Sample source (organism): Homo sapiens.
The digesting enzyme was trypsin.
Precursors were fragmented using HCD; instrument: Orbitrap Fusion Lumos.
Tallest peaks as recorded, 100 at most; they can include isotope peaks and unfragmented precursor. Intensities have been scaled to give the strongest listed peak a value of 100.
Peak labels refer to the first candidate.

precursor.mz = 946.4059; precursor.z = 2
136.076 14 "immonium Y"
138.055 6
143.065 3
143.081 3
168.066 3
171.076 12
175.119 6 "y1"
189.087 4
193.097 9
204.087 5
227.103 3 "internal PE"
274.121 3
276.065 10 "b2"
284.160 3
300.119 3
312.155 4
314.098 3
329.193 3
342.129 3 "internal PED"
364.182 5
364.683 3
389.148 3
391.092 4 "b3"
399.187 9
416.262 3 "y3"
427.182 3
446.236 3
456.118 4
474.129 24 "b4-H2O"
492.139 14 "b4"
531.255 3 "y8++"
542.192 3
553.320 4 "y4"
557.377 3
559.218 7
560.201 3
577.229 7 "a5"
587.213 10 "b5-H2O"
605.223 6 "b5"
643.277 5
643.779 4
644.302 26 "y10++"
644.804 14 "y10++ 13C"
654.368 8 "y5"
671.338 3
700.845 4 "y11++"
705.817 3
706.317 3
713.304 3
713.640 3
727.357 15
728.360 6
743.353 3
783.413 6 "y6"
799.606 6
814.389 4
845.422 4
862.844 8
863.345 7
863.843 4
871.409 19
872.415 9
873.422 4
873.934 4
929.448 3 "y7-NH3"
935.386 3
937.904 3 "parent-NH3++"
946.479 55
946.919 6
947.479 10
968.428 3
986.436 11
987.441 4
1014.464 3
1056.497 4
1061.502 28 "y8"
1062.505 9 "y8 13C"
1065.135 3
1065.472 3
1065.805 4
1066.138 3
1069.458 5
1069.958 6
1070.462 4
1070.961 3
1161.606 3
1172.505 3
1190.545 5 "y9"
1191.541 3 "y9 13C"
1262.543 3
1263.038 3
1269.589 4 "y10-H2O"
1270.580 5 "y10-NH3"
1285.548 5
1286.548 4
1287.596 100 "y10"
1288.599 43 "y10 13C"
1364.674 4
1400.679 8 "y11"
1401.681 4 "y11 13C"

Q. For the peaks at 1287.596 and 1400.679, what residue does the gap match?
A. Gap of 113.083 observed, consistent with residue mass 113.084 for leucine or isoleucine (L/I).

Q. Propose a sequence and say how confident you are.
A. C(cam)N(deam)DTIPEDYETHQLR (98%)

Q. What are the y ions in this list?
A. y1, y3, y4, y5, y6, y8, y9, y10 and y11.